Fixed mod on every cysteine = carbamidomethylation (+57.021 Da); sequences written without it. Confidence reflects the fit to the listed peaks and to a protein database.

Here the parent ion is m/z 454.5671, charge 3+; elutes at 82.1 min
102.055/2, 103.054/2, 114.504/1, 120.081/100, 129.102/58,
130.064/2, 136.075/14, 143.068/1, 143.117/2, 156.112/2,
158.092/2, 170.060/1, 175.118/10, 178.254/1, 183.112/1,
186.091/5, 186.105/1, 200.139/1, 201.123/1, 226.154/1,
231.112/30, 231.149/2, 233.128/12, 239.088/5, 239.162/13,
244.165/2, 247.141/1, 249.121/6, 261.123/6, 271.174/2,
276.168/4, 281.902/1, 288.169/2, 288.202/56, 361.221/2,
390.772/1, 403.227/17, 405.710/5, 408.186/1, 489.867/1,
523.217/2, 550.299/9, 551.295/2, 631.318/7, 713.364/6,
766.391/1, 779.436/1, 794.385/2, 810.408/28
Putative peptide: EFFKPYFDLR, near certain, 99%
PTMs: none
Chemical formula: C68H92N14O16
Backbone bonds with an ion: 6 of 9
From protein: mRNA-capping enzyme subunit alpha (CEG1, Q01159)
Protein positions: 176-185
Species: Saccharomyces cerevisiae
Residues whose order the peaks leave open: E1-K4
Ions assigned: 102.055 is a1, 120.081 is imm F, 136.075 is imm Y, 158.092 is y1-17, 175.118 is y1, 226.154 is int KP, 233.128 is int PY-28, 249.121 is a2, 261.123 is int PY, 271.174 is y2-17, 276.168 is int FK, 288.202 is y2, 403.227 is y3, 405.710 is y6(2+), 523.217 is int PYFD, 550.299 is y4, 631.318 is b5-18, 713.364 is y5, 794.385 is b6-18, 810.408 is y6

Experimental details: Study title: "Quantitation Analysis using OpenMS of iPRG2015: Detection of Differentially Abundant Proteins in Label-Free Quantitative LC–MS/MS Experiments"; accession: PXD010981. Organism of origin: Saccharomyces cerevisiae. Conditions of this sample: strain: S288c (ATCC 204508); material: tryptic digest of whole cells with spiked-in protein digests; spike-in mixture: sample 1. The proteins had been digested by trypsin. For these measurements the instrument was Q Exactive and fragmentation was done by HCD.